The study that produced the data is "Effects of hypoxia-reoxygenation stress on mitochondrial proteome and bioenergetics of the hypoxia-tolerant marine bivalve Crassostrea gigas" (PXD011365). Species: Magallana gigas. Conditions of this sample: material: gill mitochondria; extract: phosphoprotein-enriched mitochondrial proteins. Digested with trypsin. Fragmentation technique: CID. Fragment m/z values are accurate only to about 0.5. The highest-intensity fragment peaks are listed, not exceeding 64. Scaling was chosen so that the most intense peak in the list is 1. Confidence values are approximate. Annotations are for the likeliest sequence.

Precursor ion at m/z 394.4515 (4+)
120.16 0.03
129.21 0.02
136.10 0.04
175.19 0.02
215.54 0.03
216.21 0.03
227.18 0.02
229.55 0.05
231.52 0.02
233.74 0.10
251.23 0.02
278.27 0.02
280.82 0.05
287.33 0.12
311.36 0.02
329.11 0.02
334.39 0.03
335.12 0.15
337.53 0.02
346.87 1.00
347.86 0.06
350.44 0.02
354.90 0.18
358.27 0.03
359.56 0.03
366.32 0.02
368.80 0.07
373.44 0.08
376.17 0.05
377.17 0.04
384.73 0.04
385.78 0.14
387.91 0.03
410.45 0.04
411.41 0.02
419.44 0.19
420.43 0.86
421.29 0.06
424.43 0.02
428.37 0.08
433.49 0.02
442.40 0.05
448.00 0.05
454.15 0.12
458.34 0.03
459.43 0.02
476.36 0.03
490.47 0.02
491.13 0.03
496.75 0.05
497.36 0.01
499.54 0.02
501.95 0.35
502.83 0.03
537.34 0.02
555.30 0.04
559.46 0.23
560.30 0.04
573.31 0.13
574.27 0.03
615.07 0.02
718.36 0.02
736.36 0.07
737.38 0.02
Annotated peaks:
346.87 y5²⁺
420.43 y6²⁺
501.95 y7²⁺
559.46 y8²⁺
335.12 y7³⁺
573.31 b5
454.15 y10³⁺
287.33 b5²⁺
233.74 y3²⁺
368.80 b6²⁺
736.36 b6
442.40 b7²⁺
136.10 imm Y
216.21 b2
574.27 b5 isotope
458.34 b4
120.16 imm F
737.38 b6 isotope
Top hit: SKIEDYFPEYKR, firm
Mods: none; Elemental formula: C73H107N17O22; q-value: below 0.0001; Order not fixed by the main ion series: S1-K2, I3-E4, P8-E9, Y10-R12